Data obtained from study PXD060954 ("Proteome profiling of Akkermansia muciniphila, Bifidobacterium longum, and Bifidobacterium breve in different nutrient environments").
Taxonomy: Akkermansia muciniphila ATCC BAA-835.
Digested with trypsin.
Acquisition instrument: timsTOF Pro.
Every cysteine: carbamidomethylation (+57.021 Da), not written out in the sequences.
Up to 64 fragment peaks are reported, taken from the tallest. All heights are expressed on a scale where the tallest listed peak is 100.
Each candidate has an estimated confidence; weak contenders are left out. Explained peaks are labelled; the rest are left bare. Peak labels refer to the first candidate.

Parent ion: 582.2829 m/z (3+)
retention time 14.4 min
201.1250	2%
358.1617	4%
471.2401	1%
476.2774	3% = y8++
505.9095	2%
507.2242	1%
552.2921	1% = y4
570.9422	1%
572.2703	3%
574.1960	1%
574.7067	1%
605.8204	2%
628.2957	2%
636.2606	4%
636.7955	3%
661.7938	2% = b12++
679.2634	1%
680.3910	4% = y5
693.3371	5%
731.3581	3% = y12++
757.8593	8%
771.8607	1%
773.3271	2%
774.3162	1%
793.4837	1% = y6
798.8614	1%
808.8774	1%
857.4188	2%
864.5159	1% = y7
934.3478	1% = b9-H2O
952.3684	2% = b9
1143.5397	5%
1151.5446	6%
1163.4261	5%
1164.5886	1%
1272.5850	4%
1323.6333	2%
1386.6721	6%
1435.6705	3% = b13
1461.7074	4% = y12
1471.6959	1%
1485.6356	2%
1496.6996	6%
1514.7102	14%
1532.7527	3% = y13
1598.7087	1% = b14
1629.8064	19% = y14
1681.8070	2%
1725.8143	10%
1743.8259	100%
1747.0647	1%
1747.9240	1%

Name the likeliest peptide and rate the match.
#1 DPAHDEESALKEIYK (99%)
Likely co-fragmented peptide: DLELEKELHEEACK, charge 3, m/z 581.61; its peaks: 358.1617: b3, 471.2401: b4, 507.2242: y4, 636.2606: y5, 857.4188: b7, 1143.5397: y9, 1272.5850: y10, 1514.7102: y12